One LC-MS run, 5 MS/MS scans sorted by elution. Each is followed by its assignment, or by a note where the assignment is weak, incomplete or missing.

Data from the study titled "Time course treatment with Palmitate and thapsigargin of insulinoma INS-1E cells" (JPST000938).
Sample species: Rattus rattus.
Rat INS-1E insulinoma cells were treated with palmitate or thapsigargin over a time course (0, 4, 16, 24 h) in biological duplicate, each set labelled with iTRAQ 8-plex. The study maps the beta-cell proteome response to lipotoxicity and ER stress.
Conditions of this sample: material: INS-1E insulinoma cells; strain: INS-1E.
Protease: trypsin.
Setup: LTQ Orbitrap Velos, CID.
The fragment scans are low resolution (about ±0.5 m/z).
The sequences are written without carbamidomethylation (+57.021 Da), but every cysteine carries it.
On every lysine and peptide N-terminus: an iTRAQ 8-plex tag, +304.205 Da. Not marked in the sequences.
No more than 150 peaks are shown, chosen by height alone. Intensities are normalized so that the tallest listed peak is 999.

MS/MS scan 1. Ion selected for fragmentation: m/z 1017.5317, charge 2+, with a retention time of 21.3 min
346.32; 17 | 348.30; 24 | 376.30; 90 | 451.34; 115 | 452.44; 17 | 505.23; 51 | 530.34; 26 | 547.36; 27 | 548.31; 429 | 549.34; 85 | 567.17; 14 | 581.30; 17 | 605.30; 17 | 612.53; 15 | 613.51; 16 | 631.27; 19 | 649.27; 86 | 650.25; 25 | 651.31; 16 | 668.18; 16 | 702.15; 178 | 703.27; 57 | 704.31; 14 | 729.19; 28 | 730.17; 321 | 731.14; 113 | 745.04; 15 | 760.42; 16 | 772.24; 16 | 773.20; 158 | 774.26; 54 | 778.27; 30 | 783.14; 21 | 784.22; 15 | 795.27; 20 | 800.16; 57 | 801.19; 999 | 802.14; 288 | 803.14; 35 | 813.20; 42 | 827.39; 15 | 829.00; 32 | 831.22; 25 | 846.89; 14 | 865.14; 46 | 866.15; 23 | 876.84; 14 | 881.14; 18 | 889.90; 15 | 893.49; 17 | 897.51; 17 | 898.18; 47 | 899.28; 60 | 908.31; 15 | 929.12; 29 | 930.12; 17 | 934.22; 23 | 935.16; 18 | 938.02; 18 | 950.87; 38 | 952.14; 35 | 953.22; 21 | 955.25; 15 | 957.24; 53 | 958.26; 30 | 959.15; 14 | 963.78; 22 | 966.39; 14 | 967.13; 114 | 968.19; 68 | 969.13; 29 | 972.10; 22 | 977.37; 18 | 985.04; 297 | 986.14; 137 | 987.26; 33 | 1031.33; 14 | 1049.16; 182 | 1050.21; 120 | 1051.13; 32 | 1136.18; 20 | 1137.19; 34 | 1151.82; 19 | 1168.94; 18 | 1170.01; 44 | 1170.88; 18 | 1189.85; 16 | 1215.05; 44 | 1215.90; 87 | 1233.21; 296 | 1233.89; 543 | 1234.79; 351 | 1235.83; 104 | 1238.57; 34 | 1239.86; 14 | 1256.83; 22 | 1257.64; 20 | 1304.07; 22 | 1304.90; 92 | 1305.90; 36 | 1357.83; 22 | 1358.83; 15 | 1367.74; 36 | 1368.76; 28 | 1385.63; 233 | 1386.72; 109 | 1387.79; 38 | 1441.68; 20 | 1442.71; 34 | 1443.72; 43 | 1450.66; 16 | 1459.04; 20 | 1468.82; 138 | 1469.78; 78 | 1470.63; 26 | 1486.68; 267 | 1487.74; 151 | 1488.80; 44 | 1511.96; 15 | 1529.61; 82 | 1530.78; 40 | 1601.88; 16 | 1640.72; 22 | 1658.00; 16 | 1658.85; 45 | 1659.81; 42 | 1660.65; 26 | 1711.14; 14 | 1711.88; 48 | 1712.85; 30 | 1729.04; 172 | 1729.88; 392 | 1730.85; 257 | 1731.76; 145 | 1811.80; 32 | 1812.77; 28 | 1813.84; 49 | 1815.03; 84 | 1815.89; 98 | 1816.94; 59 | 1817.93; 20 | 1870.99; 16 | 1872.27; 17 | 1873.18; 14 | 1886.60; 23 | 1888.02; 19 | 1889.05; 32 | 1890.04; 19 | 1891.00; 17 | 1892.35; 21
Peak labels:
b1 376.30
y1 451.34
y1 13C 452.44
b2 505.23
y2-H2O 530.34
y2 548.31
y2 13C 549.34
y3 649.27
y3 13C 650.25
a5 702.15
b5 730.17
b5 13C 731.14
a6 773.20
y4 778.27
b6-H2O 783.14
b6 801.19
b6 13C 802.14
b7 898.18
y7 1049.16
y7 13C 1050.21
y9 1233.89
y9 13C 1234.79
b11-H2O 1238.57
b12 1385.63
b12 13C 1386.72
b13 1486.68
b13 13C 1487.74
y13 1529.61
y13 13C 1530.78
y14-H2O 1640.72
y14 1658.85
y14 13C 1659.81
Best candidate: AED[Dehydrated]GAAPSPSSETPK, favoured

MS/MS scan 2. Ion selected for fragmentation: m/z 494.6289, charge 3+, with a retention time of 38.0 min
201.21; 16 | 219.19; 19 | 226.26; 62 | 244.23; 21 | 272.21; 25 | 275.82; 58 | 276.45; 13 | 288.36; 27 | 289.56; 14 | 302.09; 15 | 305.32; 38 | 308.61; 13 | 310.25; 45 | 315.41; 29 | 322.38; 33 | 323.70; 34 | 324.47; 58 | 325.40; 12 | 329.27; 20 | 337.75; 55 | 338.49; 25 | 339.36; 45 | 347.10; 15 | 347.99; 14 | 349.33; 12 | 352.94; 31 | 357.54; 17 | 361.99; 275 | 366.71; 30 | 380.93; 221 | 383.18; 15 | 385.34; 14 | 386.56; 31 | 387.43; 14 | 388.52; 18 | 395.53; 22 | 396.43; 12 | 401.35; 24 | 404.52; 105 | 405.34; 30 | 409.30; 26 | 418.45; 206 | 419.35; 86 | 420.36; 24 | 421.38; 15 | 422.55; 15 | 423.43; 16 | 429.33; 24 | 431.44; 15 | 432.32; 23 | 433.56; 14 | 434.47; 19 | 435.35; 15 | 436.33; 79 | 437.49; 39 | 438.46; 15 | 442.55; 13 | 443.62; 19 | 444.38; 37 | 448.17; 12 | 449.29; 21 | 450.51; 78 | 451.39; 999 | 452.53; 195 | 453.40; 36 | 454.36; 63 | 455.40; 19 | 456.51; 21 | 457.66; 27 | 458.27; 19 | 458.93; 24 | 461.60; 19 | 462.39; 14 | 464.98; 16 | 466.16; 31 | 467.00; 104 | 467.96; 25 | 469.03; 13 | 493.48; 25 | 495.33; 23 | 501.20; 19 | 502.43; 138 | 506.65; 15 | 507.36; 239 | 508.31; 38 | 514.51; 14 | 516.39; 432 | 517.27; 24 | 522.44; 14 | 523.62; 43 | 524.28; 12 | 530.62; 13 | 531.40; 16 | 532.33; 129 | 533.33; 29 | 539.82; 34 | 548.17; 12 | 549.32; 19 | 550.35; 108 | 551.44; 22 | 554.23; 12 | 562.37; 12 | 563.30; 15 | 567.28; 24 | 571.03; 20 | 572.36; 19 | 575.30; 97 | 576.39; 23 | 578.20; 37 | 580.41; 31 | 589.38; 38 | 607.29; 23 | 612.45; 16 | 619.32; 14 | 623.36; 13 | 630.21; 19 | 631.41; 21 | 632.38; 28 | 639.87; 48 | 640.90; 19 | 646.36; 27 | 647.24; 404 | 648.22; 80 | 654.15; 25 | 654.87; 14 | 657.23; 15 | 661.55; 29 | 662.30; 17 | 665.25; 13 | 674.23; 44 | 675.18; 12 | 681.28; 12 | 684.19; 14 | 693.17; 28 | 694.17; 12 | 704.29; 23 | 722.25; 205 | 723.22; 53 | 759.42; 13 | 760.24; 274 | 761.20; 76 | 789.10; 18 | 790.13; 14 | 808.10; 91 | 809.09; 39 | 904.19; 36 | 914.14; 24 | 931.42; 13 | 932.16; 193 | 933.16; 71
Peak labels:
y4++ 361.99
b4++ 380.93
y5++ 418.45
y1 451.39
y1 13C 452.53
b6++ or y6-H2O++ 467.00
b7-H2O++ 507.36
b7++ 516.39
y2 550.35
y2 13C 551.44
y3 607.29
b3 647.24
b3 13C 648.22
y4 722.25
y4 13C 723.22
b4 760.24
b4 13C 761.20
Best candidate: NLDIN[Deamidated]GVK, secure
Mass error: -4.2 ppm

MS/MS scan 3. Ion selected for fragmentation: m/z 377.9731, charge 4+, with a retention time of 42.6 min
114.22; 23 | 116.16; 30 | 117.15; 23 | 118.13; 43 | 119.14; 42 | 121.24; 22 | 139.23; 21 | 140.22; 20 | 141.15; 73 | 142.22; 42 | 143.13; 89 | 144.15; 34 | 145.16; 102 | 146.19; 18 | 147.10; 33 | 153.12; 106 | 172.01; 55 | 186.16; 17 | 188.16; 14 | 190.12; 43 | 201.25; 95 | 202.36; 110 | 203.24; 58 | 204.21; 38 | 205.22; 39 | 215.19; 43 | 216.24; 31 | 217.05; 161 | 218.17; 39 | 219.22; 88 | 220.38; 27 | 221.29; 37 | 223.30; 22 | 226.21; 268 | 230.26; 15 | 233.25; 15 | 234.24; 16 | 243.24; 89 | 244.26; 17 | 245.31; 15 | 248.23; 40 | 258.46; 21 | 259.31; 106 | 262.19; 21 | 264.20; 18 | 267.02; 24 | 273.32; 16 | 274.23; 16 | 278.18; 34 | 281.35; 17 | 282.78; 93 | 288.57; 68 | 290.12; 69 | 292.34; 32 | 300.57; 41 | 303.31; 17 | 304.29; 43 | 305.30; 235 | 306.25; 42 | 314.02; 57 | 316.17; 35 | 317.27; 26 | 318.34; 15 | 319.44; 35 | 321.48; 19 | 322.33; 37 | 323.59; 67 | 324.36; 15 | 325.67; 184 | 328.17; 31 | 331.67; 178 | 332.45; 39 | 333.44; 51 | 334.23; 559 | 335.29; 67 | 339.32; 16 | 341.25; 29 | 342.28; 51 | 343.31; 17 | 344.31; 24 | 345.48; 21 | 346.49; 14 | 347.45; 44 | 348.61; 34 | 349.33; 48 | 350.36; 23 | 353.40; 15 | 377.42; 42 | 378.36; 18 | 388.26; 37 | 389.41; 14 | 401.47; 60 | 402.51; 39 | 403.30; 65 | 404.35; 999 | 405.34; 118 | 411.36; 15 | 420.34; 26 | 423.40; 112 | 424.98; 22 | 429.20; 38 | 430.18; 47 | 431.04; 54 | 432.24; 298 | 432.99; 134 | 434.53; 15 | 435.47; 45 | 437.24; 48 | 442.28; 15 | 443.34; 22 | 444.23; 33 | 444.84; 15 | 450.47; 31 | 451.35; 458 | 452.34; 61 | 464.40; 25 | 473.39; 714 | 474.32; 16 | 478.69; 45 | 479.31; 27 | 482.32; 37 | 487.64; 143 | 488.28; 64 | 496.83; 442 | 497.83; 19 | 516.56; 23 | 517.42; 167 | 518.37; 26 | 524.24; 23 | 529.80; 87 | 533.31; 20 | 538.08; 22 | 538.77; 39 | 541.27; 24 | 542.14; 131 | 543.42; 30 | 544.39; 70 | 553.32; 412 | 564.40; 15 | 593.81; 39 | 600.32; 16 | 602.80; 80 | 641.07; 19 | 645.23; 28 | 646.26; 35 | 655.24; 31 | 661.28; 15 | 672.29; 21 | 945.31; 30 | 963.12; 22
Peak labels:
y1++ 226.21
b2++ 259.31
y2++ 282.78
b1 404.35
b1 13C 405.34
y5-H2O++ 423.40
y5++ 432.24
y1 451.35
y1 13C 452.34
b6++ 473.39
y6++ 496.83
b2 517.42
b2 13C 518.37
b7++ 529.80
y7++ 553.32
Best candidate: VLEDSD[Dehydrated]LK, uncertain / VLED[Dehydrated]SDLK, outside chance / VLEDS[Dehydrated]DLK, outside chance

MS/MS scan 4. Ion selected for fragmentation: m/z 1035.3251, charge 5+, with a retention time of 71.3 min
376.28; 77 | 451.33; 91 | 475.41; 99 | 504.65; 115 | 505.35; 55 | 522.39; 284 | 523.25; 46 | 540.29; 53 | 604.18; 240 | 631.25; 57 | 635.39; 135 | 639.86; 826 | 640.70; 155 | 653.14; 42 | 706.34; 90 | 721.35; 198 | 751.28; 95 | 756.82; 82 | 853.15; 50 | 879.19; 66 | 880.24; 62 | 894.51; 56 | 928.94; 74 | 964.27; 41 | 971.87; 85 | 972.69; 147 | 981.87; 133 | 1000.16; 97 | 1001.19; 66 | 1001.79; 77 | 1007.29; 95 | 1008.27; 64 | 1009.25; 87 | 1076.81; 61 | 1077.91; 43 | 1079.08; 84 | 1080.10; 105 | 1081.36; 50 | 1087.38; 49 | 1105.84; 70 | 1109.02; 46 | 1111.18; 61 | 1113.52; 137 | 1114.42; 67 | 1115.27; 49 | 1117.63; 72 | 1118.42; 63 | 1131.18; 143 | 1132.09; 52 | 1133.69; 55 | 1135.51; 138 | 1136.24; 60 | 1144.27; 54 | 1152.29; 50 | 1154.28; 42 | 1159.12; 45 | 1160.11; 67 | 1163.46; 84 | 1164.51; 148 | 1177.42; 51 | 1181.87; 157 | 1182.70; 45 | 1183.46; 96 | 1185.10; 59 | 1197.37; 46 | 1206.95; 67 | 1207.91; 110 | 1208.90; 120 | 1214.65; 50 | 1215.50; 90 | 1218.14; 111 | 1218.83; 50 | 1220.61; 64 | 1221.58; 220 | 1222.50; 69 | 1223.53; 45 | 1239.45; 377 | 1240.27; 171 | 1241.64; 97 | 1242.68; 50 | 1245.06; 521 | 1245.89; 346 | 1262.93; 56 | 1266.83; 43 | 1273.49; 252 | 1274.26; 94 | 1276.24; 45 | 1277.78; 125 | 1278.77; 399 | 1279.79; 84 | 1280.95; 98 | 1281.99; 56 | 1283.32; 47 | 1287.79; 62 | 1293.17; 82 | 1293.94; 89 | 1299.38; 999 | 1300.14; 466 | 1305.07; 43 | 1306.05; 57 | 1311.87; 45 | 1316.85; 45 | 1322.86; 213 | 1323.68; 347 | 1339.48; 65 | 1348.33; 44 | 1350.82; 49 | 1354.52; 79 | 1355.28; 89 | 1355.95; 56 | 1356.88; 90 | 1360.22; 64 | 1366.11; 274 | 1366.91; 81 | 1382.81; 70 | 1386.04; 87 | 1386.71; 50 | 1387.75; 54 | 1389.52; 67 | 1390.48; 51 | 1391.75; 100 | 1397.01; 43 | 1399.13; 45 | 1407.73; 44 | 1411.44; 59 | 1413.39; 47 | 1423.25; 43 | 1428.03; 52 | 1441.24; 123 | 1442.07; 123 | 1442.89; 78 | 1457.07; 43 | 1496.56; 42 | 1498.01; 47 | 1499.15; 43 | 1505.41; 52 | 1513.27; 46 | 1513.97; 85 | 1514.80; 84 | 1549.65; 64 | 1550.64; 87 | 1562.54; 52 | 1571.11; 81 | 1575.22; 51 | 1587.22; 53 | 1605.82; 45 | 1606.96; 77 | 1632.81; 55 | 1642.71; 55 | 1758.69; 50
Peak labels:
b1 376.28
y1 451.33
b2 475.41
y2 522.39
y2 13C 523.25
b3 604.18
y3 635.39
b9++ 639.86
y4 706.34
b4 751.28
y7 1113.52
y7 13C 1114.42
y28+++ 1245.06
b9 1278.77
b9 13C 1279.79
y29+++ 1299.38
y30+++ 1322.86
y9 1356.88
Best candidate: AVEFQEAQAYADDNSLLFM[Dioxidation]ETSAKTAMNVNEIFM[Oxidation]AIAK, uncertain / AVEFQEAQAYADDNSLLFMETSAKTAM[Dioxidation]NVNEIFM[Oxidation]AIAK, outside chance / AVEFQEAQAYADDNSLLFM[Dioxidation]ETSAKTAM[Oxidation]NVNEIFMAIAK, outside chance

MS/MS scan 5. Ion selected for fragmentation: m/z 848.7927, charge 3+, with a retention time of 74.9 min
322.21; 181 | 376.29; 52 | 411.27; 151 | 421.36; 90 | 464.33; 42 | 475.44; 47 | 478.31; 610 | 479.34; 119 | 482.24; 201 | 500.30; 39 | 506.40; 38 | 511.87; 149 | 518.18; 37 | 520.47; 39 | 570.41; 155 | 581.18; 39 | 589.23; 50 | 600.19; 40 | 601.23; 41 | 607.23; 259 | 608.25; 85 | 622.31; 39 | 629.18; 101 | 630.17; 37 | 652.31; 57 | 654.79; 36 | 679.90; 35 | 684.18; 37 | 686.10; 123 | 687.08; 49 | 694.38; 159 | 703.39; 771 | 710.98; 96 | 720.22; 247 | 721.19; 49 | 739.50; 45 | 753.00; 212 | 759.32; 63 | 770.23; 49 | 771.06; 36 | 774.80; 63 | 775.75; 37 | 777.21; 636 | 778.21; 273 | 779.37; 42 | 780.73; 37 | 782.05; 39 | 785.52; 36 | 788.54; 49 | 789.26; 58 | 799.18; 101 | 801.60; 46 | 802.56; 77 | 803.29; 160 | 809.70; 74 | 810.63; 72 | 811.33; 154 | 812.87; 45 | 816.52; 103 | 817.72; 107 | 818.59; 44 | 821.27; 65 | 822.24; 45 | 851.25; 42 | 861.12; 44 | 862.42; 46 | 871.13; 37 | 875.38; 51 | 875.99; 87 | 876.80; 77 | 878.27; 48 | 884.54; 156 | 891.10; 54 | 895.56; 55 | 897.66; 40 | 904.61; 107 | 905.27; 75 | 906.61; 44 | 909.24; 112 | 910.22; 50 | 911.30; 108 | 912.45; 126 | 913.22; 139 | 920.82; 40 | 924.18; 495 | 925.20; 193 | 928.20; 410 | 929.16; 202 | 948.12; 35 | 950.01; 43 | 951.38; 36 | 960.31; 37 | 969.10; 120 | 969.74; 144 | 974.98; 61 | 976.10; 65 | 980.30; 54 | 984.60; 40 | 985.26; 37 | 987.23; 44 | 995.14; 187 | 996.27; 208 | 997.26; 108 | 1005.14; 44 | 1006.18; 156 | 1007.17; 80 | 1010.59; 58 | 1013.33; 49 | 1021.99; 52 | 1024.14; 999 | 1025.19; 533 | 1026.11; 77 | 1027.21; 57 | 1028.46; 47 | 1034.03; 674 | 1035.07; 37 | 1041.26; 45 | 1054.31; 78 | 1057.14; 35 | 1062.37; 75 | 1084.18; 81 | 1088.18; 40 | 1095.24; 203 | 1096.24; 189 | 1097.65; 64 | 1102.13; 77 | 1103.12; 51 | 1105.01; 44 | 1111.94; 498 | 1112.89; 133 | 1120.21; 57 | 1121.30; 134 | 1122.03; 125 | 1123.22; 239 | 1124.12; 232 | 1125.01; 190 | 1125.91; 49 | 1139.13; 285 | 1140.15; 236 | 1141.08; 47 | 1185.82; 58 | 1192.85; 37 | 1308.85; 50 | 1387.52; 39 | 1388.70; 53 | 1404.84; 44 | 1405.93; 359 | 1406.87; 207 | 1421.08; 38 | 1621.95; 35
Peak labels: -
Best candidate: none found